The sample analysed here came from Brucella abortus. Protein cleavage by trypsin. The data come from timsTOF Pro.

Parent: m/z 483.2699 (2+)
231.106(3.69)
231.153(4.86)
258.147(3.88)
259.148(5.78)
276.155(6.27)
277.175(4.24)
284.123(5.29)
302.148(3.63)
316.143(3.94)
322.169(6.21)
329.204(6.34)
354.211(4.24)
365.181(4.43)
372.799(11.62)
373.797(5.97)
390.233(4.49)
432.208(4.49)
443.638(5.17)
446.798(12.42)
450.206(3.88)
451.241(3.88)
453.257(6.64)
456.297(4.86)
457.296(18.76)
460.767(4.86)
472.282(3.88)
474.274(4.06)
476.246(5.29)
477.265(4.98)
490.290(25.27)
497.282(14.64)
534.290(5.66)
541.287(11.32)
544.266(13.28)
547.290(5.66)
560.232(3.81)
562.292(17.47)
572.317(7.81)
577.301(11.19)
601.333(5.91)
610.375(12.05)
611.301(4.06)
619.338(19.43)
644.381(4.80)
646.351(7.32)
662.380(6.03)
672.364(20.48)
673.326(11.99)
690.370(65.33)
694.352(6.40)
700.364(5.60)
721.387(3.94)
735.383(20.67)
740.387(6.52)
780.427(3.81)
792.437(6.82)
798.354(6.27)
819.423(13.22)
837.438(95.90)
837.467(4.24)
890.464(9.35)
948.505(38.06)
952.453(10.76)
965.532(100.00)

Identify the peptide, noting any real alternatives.
KFAETLEK
Certainty: 99%

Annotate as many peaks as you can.
258.15 (y2-H2O) | 259.15 (b2-NH3) | 276.16 (y2) | 329.20 (b3-H2O) | 472.28 (y4-H2O) | 476.25 (b4) | 490.29 (y4) | 577.30 (b5) | 619.34 (y5) | 672.36 (b6-H2O) | 690.37 (b6) | 819.42 (b7) | 837.44 (y7) | 965.53 (p)

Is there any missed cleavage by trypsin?
The count is 1, after K1.

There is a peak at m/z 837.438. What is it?
The signal at m/z 837.438 is annotated y7: the last 7 residues (FAETLEK), charge 1+.

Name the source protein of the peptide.
Isocitrate dehydrogenase [NADP] (BruAb1_1204, Q57CU2), residues 352 to 359.